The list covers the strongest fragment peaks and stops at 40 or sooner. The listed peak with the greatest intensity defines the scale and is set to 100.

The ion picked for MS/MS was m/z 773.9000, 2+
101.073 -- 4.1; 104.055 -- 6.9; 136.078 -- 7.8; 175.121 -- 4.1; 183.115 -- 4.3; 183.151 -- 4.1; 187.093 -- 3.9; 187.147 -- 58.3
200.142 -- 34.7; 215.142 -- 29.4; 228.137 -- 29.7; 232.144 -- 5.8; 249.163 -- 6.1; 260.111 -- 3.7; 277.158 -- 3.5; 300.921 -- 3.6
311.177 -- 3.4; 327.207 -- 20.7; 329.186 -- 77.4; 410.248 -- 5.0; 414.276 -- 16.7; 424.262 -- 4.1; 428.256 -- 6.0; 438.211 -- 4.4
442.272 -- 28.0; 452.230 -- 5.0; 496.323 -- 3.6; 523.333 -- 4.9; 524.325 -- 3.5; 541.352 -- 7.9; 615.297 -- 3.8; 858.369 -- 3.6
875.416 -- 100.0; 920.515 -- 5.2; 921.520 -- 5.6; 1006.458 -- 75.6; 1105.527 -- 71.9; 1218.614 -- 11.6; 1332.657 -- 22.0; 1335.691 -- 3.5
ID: TINIVMPYYGYGR
Estimated confidence: 99%
Other possibilities: none
Modified residues: none
Calculated monoisotopic mass: 1545.7650 Da
Error: +13.2 ppm
Matched intensity: 89%
Bond coverage: 9 of 12
Protein match: Putative ribose-phosphate pyrophosphokinase (prs, A0A5F0N4F1)
Location: 90-102
Taxon: Carnobacterium divergens
Measured neutral mass: 1545.785 Da
Order taken from the database: T1-I2, P7-Y8, G10-Y11
Interpreted peaks: 104.055 is imm M, 136.078 is imm Y, 175.121 is y1, 187.147 is a2, 200.142 is internal-IN-CO, 215.142 is b2, 228.137 is internal-IN, 232.144 is y2, 311.177 is b3-H2O, 327.207 is internal-NIV, 329.186 is b3, 414.276 is a4, 424.262 is b4-H2O, 438.211 is y7^2+, 442.272 is b4, 452.230 is y4, 523.333 is b5-H2O, 615.297 is y5, 875.416 is y7, 1006.458 is y8, 1105.527 is y9, 1218.614 is y10, 1332.657 is y11

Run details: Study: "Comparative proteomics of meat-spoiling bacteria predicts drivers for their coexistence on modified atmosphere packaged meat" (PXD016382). Sample details: material: bacterial cells; medium: meat simulation medium; time: exponential growth phase. Protease for the digest: trypsin. Spectra from Q Exactive HF-X, fragmentation method HCD.